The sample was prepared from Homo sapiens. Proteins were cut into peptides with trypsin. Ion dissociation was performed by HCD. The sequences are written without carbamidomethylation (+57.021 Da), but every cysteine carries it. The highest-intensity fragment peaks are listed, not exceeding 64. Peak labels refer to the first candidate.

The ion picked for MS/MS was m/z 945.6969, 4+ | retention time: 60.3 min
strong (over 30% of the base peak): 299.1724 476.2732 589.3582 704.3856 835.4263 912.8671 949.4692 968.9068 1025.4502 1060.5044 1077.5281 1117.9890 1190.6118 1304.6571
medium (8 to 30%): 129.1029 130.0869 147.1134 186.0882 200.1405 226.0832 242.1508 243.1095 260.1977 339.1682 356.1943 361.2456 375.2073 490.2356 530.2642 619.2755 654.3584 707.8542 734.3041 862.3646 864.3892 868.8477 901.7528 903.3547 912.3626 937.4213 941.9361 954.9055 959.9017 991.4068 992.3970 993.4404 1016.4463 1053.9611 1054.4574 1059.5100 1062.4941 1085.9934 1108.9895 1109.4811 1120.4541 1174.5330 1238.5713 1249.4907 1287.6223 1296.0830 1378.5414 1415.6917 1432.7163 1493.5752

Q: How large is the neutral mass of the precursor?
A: 3778.758 Da; that is (m/z − 1.00728) times 4.

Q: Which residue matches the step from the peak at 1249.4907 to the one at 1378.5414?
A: Gap 129.0507: glutamate (E), residue mass 129.0426.

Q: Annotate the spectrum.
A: 147.1134 y1+ +K; 260.1977 y2+ +I; 361.2456 y3+ +T; 476.2732 y4+ +D; 589.3582 y5+ +L; 704.3856 y6+ +D; 835.4263 y7+ +M; 949.4692 y8+ +N; 1077.5281 y9+ +Q; 1190.6118 y10+ +L; 1304.6571 y11+ +N; 1432.7163 y12+ +Q; 375.2073 b3+ +KM(ox)V; 490.2356 b4+ +D; 619.2755 b5+ +E; 734.3041 b6+ +D; 862.3646 b7+ +Q; 991.4068 b8+ +E; 1120.4541 b9+ +E; 1249.4907 b10+ +E; 1378.5414 b11+ +E; 1493.5752 b12+ +D; 868.8477 b14++ +KD; 912.3626 b15++ +S; 968.9068 b16++ +I; 1025.4502 b17++ +L; 1053.9611 b18++ +G; 1117.9890 b19++ +Q; 1174.5330 b20++ +I; 1238.5713 b21++ +Q; 901.7528 b23+++ +NL; 129.1029 y1-H2O+; 130.0869 y1-NH3+; 1059.5100 y9-H2O+; 1060.5044 y9-NH3+; 530.2642 y9-H2O++; 1287.6223 y11-NH3+; 1415.6917 y12-NH3+; 707.8542 y12-H2O++; 903.3547 b15-H2O++; 959.9017 b16-H2O++; 1016.4463 b17-H2O++; 1108.9895 b19-H2O++; 1109.4811 b19-NH3++; 186.0882 internal-GQ; 242.1508 internal-QI; 243.1095 internal-QN; 299.1724 internal-LGQ; 356.1943 internal-IQN; 912.8671 b15++ isotope; 1054.4574 b18++ isotope

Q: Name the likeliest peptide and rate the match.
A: KM(ox)VDEDQEEEEDKDSILGQIQNLQNMDLDTIK
Estimated confidence: 99%